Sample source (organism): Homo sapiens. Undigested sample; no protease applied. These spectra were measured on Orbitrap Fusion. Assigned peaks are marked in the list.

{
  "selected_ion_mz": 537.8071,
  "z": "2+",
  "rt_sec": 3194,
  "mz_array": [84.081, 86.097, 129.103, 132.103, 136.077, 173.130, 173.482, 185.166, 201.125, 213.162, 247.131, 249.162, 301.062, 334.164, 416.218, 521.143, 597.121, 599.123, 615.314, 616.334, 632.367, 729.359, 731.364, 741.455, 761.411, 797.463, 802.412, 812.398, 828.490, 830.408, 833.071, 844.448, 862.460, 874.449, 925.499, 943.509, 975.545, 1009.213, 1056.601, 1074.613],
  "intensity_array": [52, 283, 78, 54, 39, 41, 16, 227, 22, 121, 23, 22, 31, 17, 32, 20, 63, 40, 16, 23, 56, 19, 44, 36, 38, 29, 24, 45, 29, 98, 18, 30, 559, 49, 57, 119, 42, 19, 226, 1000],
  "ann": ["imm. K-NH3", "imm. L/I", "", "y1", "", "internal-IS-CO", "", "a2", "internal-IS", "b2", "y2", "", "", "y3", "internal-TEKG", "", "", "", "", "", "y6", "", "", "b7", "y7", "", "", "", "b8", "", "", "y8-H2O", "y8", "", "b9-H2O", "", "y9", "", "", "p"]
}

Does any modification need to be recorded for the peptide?
No.

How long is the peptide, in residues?
Residues: 10.

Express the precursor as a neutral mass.
Take the m/z, subtract 1.00728, multiply what remains by 2, and you get 1073.600 Da.

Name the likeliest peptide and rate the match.
- VITEKGISDL, probability 99%